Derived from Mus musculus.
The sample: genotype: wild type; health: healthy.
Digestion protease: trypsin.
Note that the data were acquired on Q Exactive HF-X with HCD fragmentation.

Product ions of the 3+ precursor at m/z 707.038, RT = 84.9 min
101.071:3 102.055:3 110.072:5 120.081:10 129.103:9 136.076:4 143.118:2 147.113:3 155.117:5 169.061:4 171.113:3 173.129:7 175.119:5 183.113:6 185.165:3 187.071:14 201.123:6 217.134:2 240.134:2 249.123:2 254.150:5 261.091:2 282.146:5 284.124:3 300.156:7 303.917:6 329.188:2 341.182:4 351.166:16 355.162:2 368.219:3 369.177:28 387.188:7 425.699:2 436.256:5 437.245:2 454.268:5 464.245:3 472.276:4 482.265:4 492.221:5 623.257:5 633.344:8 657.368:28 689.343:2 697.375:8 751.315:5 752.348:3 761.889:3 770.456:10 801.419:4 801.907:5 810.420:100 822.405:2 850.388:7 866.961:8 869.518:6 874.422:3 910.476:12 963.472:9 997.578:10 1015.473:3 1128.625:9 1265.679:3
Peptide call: EGLSIPEGAHMQVLPSGQLR
Confidence: near certain
Calculated monoisotopic mass: 2118.0892 Da
Bond coverage: 13 of 19
Observed mass: 2118.092 Da
Residues the ladder does not order: E1-G2, G8-A9, P15-L19
What each peak is: {"immonium Q": 101.071, "a_1": 102.055, "immonium H": 110.072, "int(GL-CO)": 143.118, "b_2-H2O": 169.061, "int(GL)": 171.113, "int(LS-CO)": 173.129, "y_1": 175.119, "int(LS-H2O)": 183.113, "b_2": 187.071, "int(LS)": 201.123, "b_3-H2O": 282.146, "int(PEG)": 284.124, "b_3": 300.156, "y_6^2+": 329.188, "int(PEGA)": 355.162, "b_4-H2O": 369.177, "b_4": 387.188, "b_5-H2O": 482.265, "int(PEGAH)": 492.221, "int(PEGAHM)": 623.257, "y_11^2+": 633.344, "y_6": 657.368, "y_13^2+": 697.375, "y_14^2+": 761.889, "y_7": 770.456, "y_15-H2O^2+": 801.419, "y_15-NH3^2+": 801.907, "y_15^2+": 810.420, "y_16^2+": 866.961, "y_8": 869.518, "y_17^2+": 910.476, "y_9": 997.578, "y_10": 1128.625, "y_11": 1265.679}